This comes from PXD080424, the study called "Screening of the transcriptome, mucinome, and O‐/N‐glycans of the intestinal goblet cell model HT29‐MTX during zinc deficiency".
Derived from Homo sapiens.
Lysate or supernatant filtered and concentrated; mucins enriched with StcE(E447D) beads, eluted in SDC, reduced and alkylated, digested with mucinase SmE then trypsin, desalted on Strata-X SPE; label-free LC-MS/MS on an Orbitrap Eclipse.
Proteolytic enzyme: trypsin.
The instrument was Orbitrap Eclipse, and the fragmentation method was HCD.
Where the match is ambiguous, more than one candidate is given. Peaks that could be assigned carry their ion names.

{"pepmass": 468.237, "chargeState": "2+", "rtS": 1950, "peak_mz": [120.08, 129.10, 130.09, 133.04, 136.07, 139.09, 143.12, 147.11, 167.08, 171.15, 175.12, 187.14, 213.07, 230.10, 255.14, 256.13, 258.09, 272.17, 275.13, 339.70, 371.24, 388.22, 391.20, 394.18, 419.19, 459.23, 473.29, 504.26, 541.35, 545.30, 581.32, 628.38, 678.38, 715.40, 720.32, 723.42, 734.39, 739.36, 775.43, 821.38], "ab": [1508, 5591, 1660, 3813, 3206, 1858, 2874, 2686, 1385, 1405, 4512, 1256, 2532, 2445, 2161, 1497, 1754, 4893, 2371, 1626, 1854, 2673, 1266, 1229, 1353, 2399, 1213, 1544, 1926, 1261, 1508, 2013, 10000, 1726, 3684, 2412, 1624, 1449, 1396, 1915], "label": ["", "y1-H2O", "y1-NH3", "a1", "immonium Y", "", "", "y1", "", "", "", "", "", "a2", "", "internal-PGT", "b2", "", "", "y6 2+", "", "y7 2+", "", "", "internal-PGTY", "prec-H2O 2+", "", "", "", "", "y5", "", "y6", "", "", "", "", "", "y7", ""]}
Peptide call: C(+57.02)PPGTYLK (confidence 98%)
Chemical formula: C42H66N10O12S; Matched intensity: 46%; Source protein: Tumor necrosis factor receptor superfamily member 11B (TNFRSF11B, O00300); Observed mass: 934.459 Da; Stretches of unproven order: G4-L7